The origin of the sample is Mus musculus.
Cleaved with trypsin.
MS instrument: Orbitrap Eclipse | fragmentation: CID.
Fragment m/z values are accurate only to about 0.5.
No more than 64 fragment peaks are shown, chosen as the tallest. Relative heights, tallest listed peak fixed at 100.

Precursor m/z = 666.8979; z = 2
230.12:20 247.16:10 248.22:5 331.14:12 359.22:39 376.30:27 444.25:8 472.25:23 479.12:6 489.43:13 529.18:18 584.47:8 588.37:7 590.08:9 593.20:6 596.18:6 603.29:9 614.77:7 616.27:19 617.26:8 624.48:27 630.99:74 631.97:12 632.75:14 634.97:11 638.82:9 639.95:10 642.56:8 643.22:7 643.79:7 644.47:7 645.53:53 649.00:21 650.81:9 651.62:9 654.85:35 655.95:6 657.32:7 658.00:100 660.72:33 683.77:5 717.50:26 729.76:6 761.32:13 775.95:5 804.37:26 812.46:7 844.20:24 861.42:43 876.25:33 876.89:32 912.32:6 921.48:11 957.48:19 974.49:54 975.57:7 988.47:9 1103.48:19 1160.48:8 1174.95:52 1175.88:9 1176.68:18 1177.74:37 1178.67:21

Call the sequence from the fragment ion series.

With m/z 666.8979 and charge 2+, the precursor has a neutral mass of 1331.781 Da.

y ladder from the C-terminus, baseline water + proton = 19.018:
y1 376.30: +357.28 = K(+229.16)
y2 489.43: +113.13 = L/I
y3 603.29: +113.86 = N
y? 717.50: +114.21 = a mass that would fit N, or G + G
y? 804.37: +86.87 = S
y? 861.42: +57.05 = G
y? 974.49: +113.07 = L/I
From the last y ion to the intact peptide (MH+): 358.30 = E with the terminal +229.16

Start at 1.007 (a proton) and follow the b series from the N-terminus:
b1 359.22: +358.21 = E with the terminal +229.16
b2 472.25: +113.03 = L/I
b3 529.18: +56.93 = G
b4 616.27: +87.09 = S
b? 957.48: +341.21 = unidentified residues
Going from the last b ion to the whole peptide (MH+ minus water): 357.30 = K(+229.16)

Putting the steps together: [TMT6plex]-ELGS<gap 114.21>NLK[TMT6plex]. This is not a full sequence. Read L as L or I.

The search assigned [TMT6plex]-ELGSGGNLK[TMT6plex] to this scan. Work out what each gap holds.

114.21 = GG (calculated 114.043)
Its calculated mass is 1331.781 Da, and the precursor gives 1331.781.

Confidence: 99%
Assigned peaks:
376.30 → y1
489.43 → y2
603.29 → y3
717.50 → y5
804.37 → y6
861.42 → y7
974.49 → y8
359.22 → b1
472.25 → b2
529.18 → b3
616.27 → b4
957.48 → b8
331.14 → a1
444.25 → a2
588.37 → a4
658.00 → precursor-18^2
617.26 → b4 iso1
975.57 → y8 iso1